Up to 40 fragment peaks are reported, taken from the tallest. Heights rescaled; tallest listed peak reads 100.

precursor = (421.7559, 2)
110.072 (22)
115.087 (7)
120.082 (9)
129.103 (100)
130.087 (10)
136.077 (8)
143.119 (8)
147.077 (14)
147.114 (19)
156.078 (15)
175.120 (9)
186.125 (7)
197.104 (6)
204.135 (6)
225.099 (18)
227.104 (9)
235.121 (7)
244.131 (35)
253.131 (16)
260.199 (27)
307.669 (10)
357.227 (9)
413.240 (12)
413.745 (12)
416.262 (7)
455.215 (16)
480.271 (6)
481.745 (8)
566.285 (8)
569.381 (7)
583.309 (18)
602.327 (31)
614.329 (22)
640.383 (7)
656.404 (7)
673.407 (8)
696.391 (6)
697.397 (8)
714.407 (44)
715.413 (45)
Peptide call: KPLEDLK
Assignment confidence: fairly confident, 95%
Chemical formula: C38H67N9O12 | Error: +7.5 ppm | Bonds covered: 3 of 6 | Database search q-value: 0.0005 | Observed mass: 841.497 Da
Annotated peaks:
110.072 (22) [unknown]
115.087 (7) [unknown]
120.082 (9) [unknown]
129.103 (100) [y1-18]
130.087 (10) [y1-17]
136.077 (8) [unknown]
143.119 (8) [unknown]
147.077 (14) [unknown]
147.114 (19) [y1]
156.078 (15) [unknown]
175.120 (9) [unknown]
186.125 (7) [unknown]
197.104 (6) [unknown]
204.135 (6) [unknown]
225.099 (18) [unknown]
227.104 (9) [unknown]
235.121 (7) [unknown]
244.131 (35) [unknown]
253.131 (16) [unknown]
260.199 (27) [y2]
307.669 (10) [unknown]
357.227 (9) [unknown]
413.240 (12) [p-17^2]
413.745 (12) [p-17^2 13C]
416.262 (7) [unknown]
455.215 (16) [internal-PLED]
480.271 (6) [unknown]
481.745 (8) [unknown]
566.285 (8) [b5-17]
569.381 (7) [unknown]
583.309 (18) [b5]
602.327 (31) [unknown]
614.329 (22) [unknown]
640.383 (7) [unknown]
656.404 (7) [unknown]
673.407 (8) [unknown]
696.391 (6) [b6]
697.397 (8) [unknown]
714.407 (44) [y6]
715.413 (45) [unknown]

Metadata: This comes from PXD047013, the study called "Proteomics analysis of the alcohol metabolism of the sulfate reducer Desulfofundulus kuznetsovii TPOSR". Sample: Desulfofundulus sp. TPOSR. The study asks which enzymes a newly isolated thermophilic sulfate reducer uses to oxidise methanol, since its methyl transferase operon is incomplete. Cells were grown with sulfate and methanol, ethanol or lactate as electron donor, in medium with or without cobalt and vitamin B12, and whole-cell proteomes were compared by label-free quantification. Recorded for this sample: strain: TPOSR (DSM 110707); genome: GCF_011393055.1; material: cells; time: mid-exponential phase. Enzyme: trypsin. Acquisition details: instrument Orbitrap Exploris 480, fragmentation HCD.